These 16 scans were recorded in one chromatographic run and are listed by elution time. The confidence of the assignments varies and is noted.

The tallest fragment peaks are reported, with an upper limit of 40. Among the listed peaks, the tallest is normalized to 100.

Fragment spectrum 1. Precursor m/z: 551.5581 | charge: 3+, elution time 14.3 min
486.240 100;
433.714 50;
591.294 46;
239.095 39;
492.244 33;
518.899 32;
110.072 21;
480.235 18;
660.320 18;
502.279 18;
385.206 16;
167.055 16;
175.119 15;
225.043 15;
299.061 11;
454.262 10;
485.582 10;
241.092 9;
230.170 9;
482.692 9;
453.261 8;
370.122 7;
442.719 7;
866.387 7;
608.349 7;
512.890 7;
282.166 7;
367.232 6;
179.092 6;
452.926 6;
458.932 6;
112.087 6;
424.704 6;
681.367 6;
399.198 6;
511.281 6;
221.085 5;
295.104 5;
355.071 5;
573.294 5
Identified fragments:
ion	m/z
y1	175.12
y5	591.29
b1	367.23
b2	454.26
y6-H3PO4	660.32
y8-H3PO4++	482.69
b5-H3PO4++	399.20
prec-H3PO4+++	518.90
imm H	110.07
imm R-NH3	112.09
intact tag	230.17
Match: [+229.1629]-HSHS[+79.9663]HS[+79.9663]PMSTR
ID confidence: high, 95%
Chemical formula: C58[13C]4H100N21[15N]O25P2S | Intensity explained: 29% | Backbone bonds with an ion: 4 of 10

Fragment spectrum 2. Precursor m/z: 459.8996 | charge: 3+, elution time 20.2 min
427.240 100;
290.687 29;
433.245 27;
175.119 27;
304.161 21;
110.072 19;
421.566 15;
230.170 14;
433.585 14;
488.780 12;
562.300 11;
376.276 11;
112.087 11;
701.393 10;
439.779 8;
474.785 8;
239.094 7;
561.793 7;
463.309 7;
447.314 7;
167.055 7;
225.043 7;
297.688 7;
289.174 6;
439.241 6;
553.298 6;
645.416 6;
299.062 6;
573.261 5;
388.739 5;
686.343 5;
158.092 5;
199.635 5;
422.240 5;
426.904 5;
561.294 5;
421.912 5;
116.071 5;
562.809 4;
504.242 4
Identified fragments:
ion	m/z
y1	175.12
y2	304.16
y4	504.24
b3++	297.69
y1-NH3	158.09
y5-H3PO4	573.26
y6-H3PO4	686.34
b3-NH3++	289.17
b5-H3PO4++	388.74
b7-H3PO4++	488.78
b8-H3PO4++	553.30
prec-H3PO4+++	427.24
imm H	110.07
imm R-NH3	112.09
intact tag	230.17
Match: [+229.1629]-AHRLS[+79.9663]AEER
ID confidence: very high, 99%
Chemical formula: C51[13C]4H94N18[15N]O20P | Intensity explained: 52% | Backbone bonds with an ion: 4 of 8

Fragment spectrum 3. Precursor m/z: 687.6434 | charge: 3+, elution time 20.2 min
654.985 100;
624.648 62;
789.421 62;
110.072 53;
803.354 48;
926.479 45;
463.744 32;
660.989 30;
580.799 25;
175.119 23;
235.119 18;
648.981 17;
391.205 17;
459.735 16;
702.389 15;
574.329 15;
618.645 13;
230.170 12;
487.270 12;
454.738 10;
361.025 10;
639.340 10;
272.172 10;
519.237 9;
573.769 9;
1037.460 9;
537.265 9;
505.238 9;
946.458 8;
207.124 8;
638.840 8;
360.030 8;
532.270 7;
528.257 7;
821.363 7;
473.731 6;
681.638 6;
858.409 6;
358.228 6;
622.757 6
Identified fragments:
ion	m/z
y1	175.12
y5	574.33
y6	702.39
y7	789.42
y8	926.48
y8++	463.74
y9++	532.27
y10++	580.80
b1	358.23
b2	487.27
y8-H2O++	454.74
b5-H3PO4	803.35
b7-H3PO4	1037.46
b7-H3PO4++	519.24
prec-H3PO4+++	654.99
prec-H2O+++	681.64
int PH-CO	207.12
int PH	235.12
imm H	110.07
intact tag	230.17
Match: [+229.1629]-QESC[+57.0215]S[+79.9663]PHHSQGLTQR
ID confidence: moderate, 75%
Close rivals: [+229.1629]-QES[+79.9663]C[+57.0215]SPHHSQGLTQR [very low, 25%]

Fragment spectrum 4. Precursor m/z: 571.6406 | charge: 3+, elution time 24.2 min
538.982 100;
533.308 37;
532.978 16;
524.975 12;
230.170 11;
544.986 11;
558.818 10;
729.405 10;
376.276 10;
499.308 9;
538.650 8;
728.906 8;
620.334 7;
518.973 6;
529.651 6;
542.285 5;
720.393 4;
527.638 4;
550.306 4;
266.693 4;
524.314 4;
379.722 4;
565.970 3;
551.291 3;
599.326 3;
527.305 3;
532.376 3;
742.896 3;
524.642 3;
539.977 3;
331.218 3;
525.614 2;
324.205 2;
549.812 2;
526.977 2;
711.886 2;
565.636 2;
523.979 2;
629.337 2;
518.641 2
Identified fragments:
ion	m/z
y1	376.28
y2	532.38
y2++	266.69
y3++	324.21
y7++	558.82
b1	331.22
y4-H2O++	379.72
y7-H2O++	549.81
y7-NH3++	550.31
b3-H3PO4	499.31
b8-H3PO4++	542.29
b9-H3PO4++	620.33
prec-H3PO4+++	538.98
prec-H2O+++	565.64
prec-NH3+++	565.97
intact tag	230.17
Match: [+229.1629]-TVS[+79.9663]PSREDRK[+229.1629]
ID confidence: high, 90%
Close rivals: [+229.1629]-TVSPS[+79.9663]REDRK[+229.1629] [very low, 5%]
Chemical formula: C63[13C]8H124N19[15N]2O25P | Intensity explained: 53% | Backbone bonds with an ion: 5 of 9

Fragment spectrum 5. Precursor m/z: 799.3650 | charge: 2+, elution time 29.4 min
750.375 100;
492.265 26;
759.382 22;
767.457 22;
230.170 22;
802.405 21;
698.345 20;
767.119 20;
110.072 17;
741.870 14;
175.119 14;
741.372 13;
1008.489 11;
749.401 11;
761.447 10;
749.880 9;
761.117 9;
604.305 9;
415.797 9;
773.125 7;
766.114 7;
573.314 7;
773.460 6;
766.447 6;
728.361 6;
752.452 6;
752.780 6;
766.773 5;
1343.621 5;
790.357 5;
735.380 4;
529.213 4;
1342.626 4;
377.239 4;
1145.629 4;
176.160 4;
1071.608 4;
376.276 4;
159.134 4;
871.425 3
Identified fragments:
ion	m/z
y1	175.12
y6	604.31
y8	802.41
b1	377.24
b2	492.27
y9-H3PO4	871.43
y10-H3PO4	1008.49
b4-H3PO4	698.35
prec-H3PO4++	750.38
prec-H2O++	790.36
imm H	110.07
intact tag	230.17
Match: [+229.1629]-FDHS[+79.9663]PTPSASSR
ID confidence: very high, 99%
Chemical formula: C62[13C]4H102N18[15N]O25P | Intensity explained: 52% | Backbone bonds with an ion: 5 of 11

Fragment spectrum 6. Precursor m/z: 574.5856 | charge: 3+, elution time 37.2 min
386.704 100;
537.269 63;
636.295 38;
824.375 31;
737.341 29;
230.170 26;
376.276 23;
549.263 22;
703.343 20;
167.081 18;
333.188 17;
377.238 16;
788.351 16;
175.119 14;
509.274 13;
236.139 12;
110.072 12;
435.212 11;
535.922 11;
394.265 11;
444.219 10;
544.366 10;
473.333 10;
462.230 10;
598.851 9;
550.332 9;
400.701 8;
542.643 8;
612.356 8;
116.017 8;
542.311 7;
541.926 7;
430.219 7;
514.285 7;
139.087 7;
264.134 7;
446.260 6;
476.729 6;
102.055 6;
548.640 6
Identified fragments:
ion	m/z
y1	175.12
y3	333.19
y4	462.23
y5	549.26
y6	636.30
y7	737.34
y8	824.38
b1	377.24
b2	537.27
y4-H2O	444.22
b4-H3PO4	703.34
a2	509.27
prec-H3PO4+++	541.93
imm E	102.06
intact tag	230.17
Match: [+229.1629]-FC[+57.0215]PS[+79.9663]PSTSSEGTR
ID confidence: very high, 99%
Chemical formula: C65[13C]4H110N18[15N]O28PS | Intensity explained: 49% | Backbone bonds with an ion: 9 of 12

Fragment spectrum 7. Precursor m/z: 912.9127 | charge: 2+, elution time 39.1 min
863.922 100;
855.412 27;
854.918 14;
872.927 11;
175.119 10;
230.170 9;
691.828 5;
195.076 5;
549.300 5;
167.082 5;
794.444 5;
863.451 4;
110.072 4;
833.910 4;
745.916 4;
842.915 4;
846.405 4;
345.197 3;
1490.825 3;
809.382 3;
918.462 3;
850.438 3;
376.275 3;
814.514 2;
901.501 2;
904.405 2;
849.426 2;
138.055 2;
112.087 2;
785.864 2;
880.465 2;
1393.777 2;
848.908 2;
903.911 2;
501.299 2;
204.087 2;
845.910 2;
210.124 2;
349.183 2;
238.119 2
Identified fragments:
ion	m/z
y1	175.12
y3	349.18
y5	549.30
y7	809.38
b1	345.20
b2	501.30
y12-H3PO4++	691.83
b6-H3PO4	918.46
prec-H3PO4++	863.92
prec-H2O++	903.91
prec-NH3++	904.41
imm R-NH3	112.09
intact tag	230.17
Match: [+229.1629]-DRFSNS[+79.9663]MESLSSR
ID confidence: low, 55%
Close rivals: [+229.1629]-DRFS[+79.9663]NSMESLSSR [low, 45%]

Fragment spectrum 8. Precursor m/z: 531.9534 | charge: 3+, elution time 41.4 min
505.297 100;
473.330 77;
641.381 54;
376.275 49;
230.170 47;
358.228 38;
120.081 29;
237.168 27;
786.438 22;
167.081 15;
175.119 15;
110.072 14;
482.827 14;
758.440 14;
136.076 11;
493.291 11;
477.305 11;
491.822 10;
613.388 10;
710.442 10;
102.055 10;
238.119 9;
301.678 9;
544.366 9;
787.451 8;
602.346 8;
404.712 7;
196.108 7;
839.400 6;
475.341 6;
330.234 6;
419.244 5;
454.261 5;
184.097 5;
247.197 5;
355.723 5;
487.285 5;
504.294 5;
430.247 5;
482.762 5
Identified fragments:
ion	m/z
y1	376.28
y2	473.33
y2++	237.17
y3	544.37
y5++	404.71
b1	358.23
b2	505.30
b3	602.35
b5	786.44
y4-H3PO4	613.39
y5-H3PO4	710.44
y5-H3PO4++	355.72
b2-H2O	487.29
a1	330.23
a2	477.31
a5	758.44
imm F	120.08
intact tag	230.17
Match: [+229.1629]-QFPPSPS[+79.9663]APK[+229.1629]
ID confidence: very high, 99%
Chemical formula: C65[13C]8H115N14[15N]2O21P | Intensity explained: 67% | Backbone bonds with an ion: 7 of 9

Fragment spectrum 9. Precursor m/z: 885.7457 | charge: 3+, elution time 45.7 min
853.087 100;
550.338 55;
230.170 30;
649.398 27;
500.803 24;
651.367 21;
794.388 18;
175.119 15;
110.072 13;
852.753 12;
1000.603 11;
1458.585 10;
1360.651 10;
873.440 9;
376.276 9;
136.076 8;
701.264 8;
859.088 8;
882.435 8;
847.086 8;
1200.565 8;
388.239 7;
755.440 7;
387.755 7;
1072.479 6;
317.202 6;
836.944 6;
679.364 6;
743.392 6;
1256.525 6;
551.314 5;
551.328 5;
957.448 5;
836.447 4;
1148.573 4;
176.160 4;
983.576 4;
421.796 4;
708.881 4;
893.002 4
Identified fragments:
ion	m/z
y1	175.12
y4++	387.76
y6	1000.60
y6++	500.80
y7++	550.34
y9++	651.37
y10++	708.88
b1	317.20
b2	388.24
b4	679.36
b5	794.39
b6	957.45
b7	1072.48
y6-NH3	983.58
y11-H3PO4++	743.39
y13-H3PO4++	882.44
b9-H3PO4	1256.53
b11-H3PO4	1458.59
prec-H3PO4+++	853.09
imm Y	136.08
intact tag	230.17
Match: [+229.1629]-SAYQDYDS[+79.9663]DSDVPEELK[+229.1629]R
ID confidence: very high, 98%
Chemical formula: C105[13C]8H174N25[15N]2O44P | Intensity explained: 69% | Backbone bonds with an ion: 12 of 17

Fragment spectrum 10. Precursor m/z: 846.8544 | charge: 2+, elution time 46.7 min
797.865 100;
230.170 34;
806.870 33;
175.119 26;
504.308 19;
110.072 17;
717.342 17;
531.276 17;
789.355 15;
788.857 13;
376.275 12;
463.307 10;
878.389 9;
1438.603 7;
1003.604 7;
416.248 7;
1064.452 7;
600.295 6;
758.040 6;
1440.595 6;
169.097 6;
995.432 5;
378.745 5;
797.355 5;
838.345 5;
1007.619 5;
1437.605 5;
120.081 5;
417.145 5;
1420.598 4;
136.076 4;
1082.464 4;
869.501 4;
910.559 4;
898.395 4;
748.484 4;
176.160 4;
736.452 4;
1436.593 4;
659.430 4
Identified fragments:
ion	m/z
y1	175.12
y6	717.34
y8	995.43
b1	416.25
b2	531.28
y9-H3PO4	1064.45
b3-H3PO4	600.30
b5-H3PO4	878.39
b10-H3PO4	1420.60
prec-H3PO4++	797.87
prec-NH3++	838.35
imm H	110.07
imm F	120.08
imm Y	136.08
intact tag	230.17
Match: [+229.1629]-WDS[+79.9663]YDNFSGHR
ID confidence: very high, 99%
Chemical formula: C69[13C]4H99N19[15N]O25P | Intensity explained: 58% | Backbone bonds with an ion: 5 of 10

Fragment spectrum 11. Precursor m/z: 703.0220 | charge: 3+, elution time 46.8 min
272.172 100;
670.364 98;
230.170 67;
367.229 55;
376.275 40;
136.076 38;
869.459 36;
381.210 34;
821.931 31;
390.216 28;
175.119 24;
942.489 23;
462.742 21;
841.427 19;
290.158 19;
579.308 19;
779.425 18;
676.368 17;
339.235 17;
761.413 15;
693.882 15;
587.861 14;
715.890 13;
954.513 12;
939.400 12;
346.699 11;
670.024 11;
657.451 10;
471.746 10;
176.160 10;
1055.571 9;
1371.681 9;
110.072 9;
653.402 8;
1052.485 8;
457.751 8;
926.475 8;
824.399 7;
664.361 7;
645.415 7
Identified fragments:
ion	m/z
y1	175.12
y2	272.17
y8	939.40
y9	1052.49
b1	367.23
b3	579.31
b3++	290.16
b4++	346.70
b5	779.43
b5++	390.22
b6	942.49
b6++	471.75
b7	1055.57
y8-H3PO4	841.43
y9-H3PO4	954.51
y13-H3PO4++	715.89
y15-H3PO4++	821.93
b5-H2O	761.41
b5-H2O++	381.21
b6-H2O++	462.74
b14-H3PO4++	869.46
a1	339.24
prec-H3PO4+++	670.36
imm H	110.07
imm Y	136.08
intact tag	230.17
Match: [+229.1629]-HPDISYILGTEGRS[+79.9663]PR
ID confidence: very high, 98%
Chemical formula: C86[13C]4H145N25[15N]O30P | Intensity explained: 81% | Backbone bonds with an ion: 9 of 15

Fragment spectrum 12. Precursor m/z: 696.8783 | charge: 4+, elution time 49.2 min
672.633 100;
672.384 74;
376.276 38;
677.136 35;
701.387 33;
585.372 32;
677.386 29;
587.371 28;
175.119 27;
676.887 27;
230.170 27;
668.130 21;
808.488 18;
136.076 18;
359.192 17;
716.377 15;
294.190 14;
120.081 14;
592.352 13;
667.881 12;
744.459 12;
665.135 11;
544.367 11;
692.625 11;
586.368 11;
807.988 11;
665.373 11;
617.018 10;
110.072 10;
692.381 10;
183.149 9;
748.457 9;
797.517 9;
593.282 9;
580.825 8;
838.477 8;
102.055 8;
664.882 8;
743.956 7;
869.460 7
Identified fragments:
ion	m/z
y1	175.12
y5	585.37
b14+++	617.02
y8-H3PO4	838.48
prec-H3PO4++++	672.38
prec-H2O++++	692.38
prec-NH3++++	692.63
imm E	102.06
intact tag	230.17
prec-H3PO4++++ isotope	672.63
Match: [+229.1629]-IRPPPELETSLTERPSS[+79.9663]PSLLR
ID confidence: low, 45%
Close rivals: [+229.1629]-IRPPPELETSLTERPS[+79.9663]SPSLLR [very low, 10%]

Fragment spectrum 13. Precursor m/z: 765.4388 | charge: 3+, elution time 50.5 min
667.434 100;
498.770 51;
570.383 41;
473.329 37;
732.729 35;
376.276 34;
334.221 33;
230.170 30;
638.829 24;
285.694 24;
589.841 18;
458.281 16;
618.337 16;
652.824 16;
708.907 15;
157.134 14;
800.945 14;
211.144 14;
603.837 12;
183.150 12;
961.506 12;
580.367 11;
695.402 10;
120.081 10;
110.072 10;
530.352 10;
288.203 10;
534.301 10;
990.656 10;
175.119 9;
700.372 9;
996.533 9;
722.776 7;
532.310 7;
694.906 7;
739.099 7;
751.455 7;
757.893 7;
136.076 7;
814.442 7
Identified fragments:
ion	m/z
y1	376.28
y2	473.33
y3	570.38
y3++	285.69
y4	667.43
y4++	334.22
y7	990.66
b2	458.28
b9++	652.82
b11++	757.89
b12++	814.44
b7-H3PO4	996.53
b7-H3PO4++	498.77
b9-H3PO4++	603.84
b11-H3PO4++	708.91
int PI-CO	183.15
int PI	211.14
intact tag	230.17
Match: [+229.1629]-LDERPSS[+79.9663]PIPLLPPPK[+229.1629]
ID confidence: high, 85%
Close rivals: [+229.1629]-LDERPS[+79.9663]SPIPLLPPPK[+229.1629] [very low, 10%]
Chemical formula: C97[13C]8H175N22[15N]2O30P | Intensity explained: 64% | Backbone bonds with an ion: 7 of 15

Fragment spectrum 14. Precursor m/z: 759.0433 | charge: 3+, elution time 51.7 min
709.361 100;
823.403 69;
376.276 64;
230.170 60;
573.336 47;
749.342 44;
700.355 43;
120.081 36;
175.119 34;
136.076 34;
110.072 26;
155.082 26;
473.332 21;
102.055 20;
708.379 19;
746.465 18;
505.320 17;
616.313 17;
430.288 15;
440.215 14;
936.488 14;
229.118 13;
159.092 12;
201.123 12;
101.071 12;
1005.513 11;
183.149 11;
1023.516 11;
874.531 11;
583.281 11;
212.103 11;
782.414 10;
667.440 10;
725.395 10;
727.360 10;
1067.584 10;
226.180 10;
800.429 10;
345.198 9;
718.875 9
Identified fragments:
ion	m/z
y1	175.12
y5	573.34
y11++	583.28
b2	430.29
b4	708.38
b5	823.40
b6	936.49
b7	1023.52
y8-H3PO4	800.43
y11-H3PO4	1067.58
b7-H2O	1005.51
imm Y	136.08
intact tag	230.17
Match: [+229.1629]-SIYDDISSPGLGST[+79.9663]PLTSR
ID confidence: low, 55%
Close rivals: [+229.1629]-SIYDDISSPGLGS[+79.9663]TPLTSR [very low, 35%]

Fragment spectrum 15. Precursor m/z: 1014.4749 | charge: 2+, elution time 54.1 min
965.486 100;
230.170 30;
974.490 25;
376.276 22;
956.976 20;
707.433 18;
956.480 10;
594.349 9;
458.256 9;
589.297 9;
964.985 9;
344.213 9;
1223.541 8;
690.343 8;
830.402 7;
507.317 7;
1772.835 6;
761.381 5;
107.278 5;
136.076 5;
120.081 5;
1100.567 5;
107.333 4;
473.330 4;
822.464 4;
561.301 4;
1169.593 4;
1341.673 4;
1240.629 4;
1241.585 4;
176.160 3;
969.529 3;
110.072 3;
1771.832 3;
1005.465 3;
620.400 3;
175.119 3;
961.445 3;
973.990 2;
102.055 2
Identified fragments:
ion	m/z
y1	376.28
y2	507.32
y3	594.35
y4	707.43
y5	822.46
y6	969.53
y7	1100.57
b1	344.21
b2	458.26
b3	589.30
b4	690.34
b5	761.38
y8-H3PO4	1169.59
y9-H3PO4	1240.63
y10-H3PO4	1341.67
b6-H3PO4	830.40
b7-H3PO4	961.45
b9-H3PO4	1223.54
a3	561.30
prec-H3PO4++	965.49
prec-H2O++	1005.47
imm F	120.08
intact tag	230.17
Match: [+229.1629]-NNMTAS[+79.9663]MFDLSMK[+229.1629]
ID confidence: very high, 99%
Chemical formula: C77[13C]8H141N18[15N]2O28PS3 | Intensity explained: 71% | Backbone bonds with an ion: 12 of 12

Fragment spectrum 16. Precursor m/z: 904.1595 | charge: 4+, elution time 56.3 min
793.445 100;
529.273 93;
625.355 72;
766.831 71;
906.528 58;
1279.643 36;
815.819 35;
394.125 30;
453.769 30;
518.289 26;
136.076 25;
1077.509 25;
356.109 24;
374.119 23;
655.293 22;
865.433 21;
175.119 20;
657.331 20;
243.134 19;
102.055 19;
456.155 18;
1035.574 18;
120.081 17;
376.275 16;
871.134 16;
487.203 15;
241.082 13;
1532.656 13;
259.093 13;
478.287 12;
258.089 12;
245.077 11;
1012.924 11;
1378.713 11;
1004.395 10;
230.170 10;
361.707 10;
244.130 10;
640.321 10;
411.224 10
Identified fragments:
ion	m/z
y1	175.12
y5	529.27
y6	657.33
y8	865.43
y10	1077.51
y14++	815.82
b2	478.29
b3	625.36
b5	793.45
b6	906.53
b7	1035.57
b9	1279.64
b10	1378.71
y14-H3PO4	1532.66
y14-H3PO4++	766.83
y18-H3PO4++	1012.92
int EE-H2O	241.08
int LE	243.13
int ED	245.08
int PC[+57.0215]	258.09
int EE	259.09
int EED-H2O	356.11
int EED	374.12
int YDD	394.13
int PALE	411.22
int LEED	487.20
int PALEED	655.29
imm E	102.06
imm F	120.08
imm Y	136.08
intact tag	230.17
Match: [+229.1629]-FTFPALEEDVIYDDVPC[+57.0215]ES[+79.9663]PDAHQPGAER
ID confidence: very high, 99%
Chemical formula: C153[13C]4H231N37[15N]O56PS | Intensity explained: 86% | Backbone bonds with an ion: 13 of 28

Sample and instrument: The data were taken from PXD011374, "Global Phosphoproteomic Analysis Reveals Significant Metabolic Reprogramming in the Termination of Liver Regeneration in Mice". In terms of species, the sample is from Mus musculus. The sample: material: liver; extract: phosphopeptides (IMAC enrichment). Proteolytic enzyme: trypsin. Run on Q Exactive Plus, fragmented with HCD.